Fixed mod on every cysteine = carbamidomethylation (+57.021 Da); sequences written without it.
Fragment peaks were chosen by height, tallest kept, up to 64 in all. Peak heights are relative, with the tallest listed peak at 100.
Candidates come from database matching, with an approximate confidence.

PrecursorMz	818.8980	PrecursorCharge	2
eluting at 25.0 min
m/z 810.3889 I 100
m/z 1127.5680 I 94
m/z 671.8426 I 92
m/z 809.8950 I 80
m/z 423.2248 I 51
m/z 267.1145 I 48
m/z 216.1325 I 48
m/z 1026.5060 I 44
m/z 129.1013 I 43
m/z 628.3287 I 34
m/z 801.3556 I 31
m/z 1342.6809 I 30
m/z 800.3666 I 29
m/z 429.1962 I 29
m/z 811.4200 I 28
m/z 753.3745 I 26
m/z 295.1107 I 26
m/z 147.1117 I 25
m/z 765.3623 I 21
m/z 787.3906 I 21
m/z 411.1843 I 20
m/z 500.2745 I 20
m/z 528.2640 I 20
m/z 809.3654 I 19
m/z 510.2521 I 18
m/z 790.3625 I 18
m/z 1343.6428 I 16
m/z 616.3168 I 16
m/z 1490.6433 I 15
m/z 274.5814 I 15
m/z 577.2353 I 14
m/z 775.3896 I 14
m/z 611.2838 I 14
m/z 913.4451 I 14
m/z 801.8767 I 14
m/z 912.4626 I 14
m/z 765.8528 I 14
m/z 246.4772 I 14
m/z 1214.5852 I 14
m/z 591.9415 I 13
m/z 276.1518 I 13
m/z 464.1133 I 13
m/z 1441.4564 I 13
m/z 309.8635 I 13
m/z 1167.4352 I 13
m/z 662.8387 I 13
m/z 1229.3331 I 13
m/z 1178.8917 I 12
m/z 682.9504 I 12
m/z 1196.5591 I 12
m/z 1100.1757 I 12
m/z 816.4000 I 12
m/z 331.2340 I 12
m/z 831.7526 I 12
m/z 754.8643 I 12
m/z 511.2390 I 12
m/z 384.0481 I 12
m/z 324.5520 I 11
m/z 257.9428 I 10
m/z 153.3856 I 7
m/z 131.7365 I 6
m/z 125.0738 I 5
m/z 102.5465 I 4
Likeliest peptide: MYSKTNTSSTIFEK
Confidence: 99%
Chemical formula: C71H113N17O25S
Calculated mass: 1635.7814 Da
Matched intensity: 58%
Cleavages seen: 10 of 13
Neutral mass: 1635.781 Da
Order not shown by the fragments: S8-I11
Annotated peaks:
m/z 810.3889 I 100 <parent-NH3^2+>
m/z 1127.5680 I 94 <y10>
m/z 671.8426 I 92 <y12^2+>
m/z 809.8950 I 80 <parent-H2O^2+>
m/z 423.2248 I 51 <y3>
m/z 267.1145 I 48 <a2>
m/z 216.1325 I 48 <int. SK>
m/z 1026.5060 I 44 <y9>
m/z 129.1013 I 43 <y1-H2O>
m/z 628.3287 I 34 <y11^2+>
m/z 801.3556 I 31 <none>
m/z 1342.6809 I 30 <y12>
m/z 800.3666 I 29 <none>
m/z 429.1962 I 29 <none>
m/z 811.4200 I 28 <y7>
m/z 753.3745 I 26 <y13^2+>
m/z 295.1107 I 26 <b2>
m/z 147.1117 I 25 <y1>
m/z 765.3623 I 21 <none>
m/z 787.3906 I 21 <none>
m/z 411.1843 I 20 <none>
m/z 500.2745 I 20 <none>
m/z 528.2640 I 20 <none>
m/z 809.3654 I 19 <none>
m/z 510.2521 I 18 <none>
m/z 790.3625 I 18 <none>
m/z 1343.6428 I 16 <b12-H2O>
m/z 616.3168 I 16 <none>
m/z 1490.6433 I 15 <none>
m/z 274.5814 I 15 <none>
m/z 577.2353 I 14 <none>
m/z 775.3896 I 14 <none>
m/z 611.2838 I 14 <b5>
m/z 913.4451 I 14 <none>
m/z 801.8767 I 14 <none>
m/z 912.4626 I 14 <y8>
m/z 765.8528 I 14 <none>
m/z 246.4772 I 14 <none>
m/z 1214.5852 I 14 <none>
m/z 591.9415 I 13 <none>
m/z 276.1518 I 13 <y2>
m/z 464.1133 I 13 <none>
m/z 1441.4564 I 13 <none>
m/z 309.8635 I 13 <none>
m/z 1167.4352 I 13 <none>
m/z 662.8387 I 13 <y12-H2O^2+>
m/z 1229.3331 I 13 <none>
m/z 1178.8917 I 12 <none>
m/z 682.9504 I 12 <none>
m/z 1196.5591 I 12 <b11-H2O>
m/z 1100.1757 I 12 <none>
m/z 816.4000 I 12 <none>
m/z 331.2340 I 12 <none>
m/z 831.7526 I 12 <none>
m/z 754.8643 I 12 <none>
m/z 511.2390 I 12 <none>
m/z 384.0481 I 12 <none>
m/z 324.5520 I 11 <none>
m/z 257.9428 I 10 <none>
m/z 153.3856 I 7 <none>
m/z 131.7365 I 6 <none>
m/z 125.0738 I 5 <none>
m/z 102.5465 I 4 <none>

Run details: How were the ions fragmented? By HCD. Source: synthetic peptides.